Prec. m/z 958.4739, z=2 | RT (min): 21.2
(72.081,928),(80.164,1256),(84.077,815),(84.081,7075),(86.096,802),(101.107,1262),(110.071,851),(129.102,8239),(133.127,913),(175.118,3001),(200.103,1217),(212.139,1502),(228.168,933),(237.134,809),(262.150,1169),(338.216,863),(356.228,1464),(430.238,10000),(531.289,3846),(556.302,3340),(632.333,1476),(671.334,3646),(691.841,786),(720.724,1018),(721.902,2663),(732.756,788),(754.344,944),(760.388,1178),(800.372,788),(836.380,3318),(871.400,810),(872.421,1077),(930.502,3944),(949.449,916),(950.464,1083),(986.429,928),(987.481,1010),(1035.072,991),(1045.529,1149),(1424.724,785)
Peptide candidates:
- KVQAEDEAN[Deamidated]GLQTTPASR - very high
Chemical formula: C78H130N24O32
Theoretical neutral mass: 1914.9283 Da
Share of listed intensity explained: 68%
Bond coverage: 13 of 17
Protein's organism: Homo sapiens
Observed mass: 1914.933 Da
Order not fixed by the main ion series: K1-V2, A4-E5, G10-L11, P15-A16
Peak annotations:
* 72.081 = Imm-V
* 84.081 = Imm-K-17
* 86.096 = Imm-L/I
* 101.107 = a1
* 175.118 = y1
* 200.103 = internal-QA
* 228.168 = b2
* 262.150 = y2
* 338.216 = b3-18
* 356.228 = b3
* 430.238 = y4
* 531.289 = y5
* 556.302 = b5
* 632.333 = y6
* 671.334 = b6
* 760.388 = y7
* 800.372 = b7
* 836.380 = y16-17(2+)
* 871.400 = b8
* 930.502 = y9
* 949.449 = parent-18(2+)
* 986.429 = b9
* 1045.529 = y10

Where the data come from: Species of origin: Homo sapiens. Sample details: strain: U2OS; material: cells; method: SILAC labelling, Q Exactive. The sample was digested using trypsin. For these spectra the fragmentation method was HCD.